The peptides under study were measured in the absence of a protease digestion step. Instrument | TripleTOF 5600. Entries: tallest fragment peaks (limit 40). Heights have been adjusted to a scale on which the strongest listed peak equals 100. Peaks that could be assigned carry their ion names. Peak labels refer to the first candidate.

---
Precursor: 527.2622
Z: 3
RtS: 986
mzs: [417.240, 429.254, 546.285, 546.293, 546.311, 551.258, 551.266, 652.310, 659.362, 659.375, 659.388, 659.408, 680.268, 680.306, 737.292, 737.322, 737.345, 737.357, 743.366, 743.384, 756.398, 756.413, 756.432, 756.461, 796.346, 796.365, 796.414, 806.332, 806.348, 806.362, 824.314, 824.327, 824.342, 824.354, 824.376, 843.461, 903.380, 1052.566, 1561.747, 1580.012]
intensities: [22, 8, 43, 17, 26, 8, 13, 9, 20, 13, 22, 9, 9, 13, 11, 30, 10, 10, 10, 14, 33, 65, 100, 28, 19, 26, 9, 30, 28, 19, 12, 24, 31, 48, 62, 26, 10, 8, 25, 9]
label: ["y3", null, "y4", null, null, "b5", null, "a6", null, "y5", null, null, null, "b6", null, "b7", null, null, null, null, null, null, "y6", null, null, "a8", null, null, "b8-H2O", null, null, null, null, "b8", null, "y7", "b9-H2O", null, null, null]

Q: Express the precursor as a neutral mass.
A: The value is 1578.765 Da, the product of (m/z − 1.00728) and 3.

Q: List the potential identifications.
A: [Gln->pyro-Glu]-QPGREEGSPLELER (confidence 99%)

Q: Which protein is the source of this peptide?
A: Amino acid transporter heavy chain SLC3A2 (SLC3A2, P08195), residues 600 to 613.

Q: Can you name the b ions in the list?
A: b5, b6, b7 and b8.